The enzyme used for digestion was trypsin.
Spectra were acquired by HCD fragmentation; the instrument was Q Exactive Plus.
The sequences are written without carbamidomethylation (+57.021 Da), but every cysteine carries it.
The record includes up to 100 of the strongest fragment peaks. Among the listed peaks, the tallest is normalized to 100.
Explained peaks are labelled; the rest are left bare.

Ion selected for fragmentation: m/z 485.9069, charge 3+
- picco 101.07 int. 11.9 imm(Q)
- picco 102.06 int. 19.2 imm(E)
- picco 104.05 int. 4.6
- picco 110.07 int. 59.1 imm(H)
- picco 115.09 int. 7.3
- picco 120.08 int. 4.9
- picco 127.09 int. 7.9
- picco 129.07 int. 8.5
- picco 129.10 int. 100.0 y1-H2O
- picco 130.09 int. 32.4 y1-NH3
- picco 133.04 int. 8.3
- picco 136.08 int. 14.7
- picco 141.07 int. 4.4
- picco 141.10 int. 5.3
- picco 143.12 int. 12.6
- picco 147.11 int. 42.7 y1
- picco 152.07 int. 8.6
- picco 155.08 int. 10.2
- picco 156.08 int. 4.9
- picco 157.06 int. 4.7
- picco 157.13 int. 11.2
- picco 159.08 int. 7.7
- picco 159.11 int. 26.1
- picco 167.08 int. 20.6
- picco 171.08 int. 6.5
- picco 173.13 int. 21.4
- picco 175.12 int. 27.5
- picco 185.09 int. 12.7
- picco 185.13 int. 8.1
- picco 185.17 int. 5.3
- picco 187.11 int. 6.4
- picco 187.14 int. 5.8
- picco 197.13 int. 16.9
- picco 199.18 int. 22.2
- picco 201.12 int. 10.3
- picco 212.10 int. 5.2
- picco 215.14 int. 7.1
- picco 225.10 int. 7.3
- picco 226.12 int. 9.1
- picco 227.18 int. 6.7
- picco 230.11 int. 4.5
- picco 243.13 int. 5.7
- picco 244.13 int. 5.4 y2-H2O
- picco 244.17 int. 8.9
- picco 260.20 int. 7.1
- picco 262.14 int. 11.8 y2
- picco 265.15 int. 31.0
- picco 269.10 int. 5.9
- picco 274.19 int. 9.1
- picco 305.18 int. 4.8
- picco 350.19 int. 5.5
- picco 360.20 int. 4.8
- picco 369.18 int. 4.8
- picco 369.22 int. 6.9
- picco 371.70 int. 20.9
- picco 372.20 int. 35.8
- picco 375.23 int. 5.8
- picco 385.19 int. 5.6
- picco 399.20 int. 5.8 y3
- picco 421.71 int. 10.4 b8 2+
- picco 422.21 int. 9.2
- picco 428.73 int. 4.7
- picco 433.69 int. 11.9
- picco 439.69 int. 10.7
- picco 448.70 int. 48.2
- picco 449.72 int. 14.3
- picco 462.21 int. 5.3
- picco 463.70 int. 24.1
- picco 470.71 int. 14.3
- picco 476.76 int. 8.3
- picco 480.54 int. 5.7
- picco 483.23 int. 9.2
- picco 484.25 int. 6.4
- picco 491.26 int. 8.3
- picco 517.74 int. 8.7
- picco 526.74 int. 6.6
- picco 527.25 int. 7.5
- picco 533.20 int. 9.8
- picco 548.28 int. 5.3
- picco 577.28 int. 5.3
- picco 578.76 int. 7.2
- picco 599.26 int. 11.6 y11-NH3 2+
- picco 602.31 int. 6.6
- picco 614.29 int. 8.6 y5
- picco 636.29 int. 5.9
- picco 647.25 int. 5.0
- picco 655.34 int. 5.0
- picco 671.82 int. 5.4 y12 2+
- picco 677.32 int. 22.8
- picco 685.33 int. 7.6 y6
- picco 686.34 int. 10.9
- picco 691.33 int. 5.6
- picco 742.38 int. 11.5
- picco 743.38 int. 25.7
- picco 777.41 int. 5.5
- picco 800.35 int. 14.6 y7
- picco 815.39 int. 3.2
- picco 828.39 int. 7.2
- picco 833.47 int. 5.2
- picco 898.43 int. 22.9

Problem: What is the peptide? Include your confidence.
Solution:
1. LKEDAVDASQHDK	high, 99%

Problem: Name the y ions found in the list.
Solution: y1, y2, y3, y5, y6, y7 and y12.